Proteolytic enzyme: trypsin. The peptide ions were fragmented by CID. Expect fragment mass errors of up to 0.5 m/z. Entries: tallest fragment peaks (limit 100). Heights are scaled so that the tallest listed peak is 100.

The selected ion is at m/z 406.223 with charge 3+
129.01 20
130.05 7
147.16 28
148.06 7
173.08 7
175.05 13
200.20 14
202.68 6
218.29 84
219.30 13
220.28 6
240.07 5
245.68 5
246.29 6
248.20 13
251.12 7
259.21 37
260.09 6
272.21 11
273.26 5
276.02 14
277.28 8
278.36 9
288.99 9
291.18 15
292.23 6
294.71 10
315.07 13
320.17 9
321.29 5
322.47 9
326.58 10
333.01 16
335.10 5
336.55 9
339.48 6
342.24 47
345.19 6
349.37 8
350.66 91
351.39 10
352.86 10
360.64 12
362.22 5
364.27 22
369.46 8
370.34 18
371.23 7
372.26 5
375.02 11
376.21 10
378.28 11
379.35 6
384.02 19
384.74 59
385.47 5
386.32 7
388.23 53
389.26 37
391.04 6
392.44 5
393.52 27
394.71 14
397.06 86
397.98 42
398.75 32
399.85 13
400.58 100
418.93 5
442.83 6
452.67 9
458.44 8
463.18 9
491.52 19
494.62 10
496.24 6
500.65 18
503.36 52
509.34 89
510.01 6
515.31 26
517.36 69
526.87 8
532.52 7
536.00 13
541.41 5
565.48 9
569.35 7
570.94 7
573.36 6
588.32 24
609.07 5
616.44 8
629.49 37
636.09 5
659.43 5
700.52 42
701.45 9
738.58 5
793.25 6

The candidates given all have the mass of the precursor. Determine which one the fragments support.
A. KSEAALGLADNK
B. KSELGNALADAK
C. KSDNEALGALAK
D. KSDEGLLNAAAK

Final answer: B, KSELGNALADAK.

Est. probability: 0.99
Annotated peaks: y1 (147.16), y2-H2O (200.20), y2 (218.29), y5²⁺ (259.21), y6²⁺ (294.71), b3 (345.19), b7²⁺ (350.66), parent-H2O³⁺ (400.58), b9²⁺ (442.83), b4 (458.44), b10²⁺ (500.65), b5 (515.31), y5 (517.36), b11²⁺ or y11-H2O²⁺ (536.00), y6 (588.32), b6 (629.49), b7 (700.52), b7+i (701.45)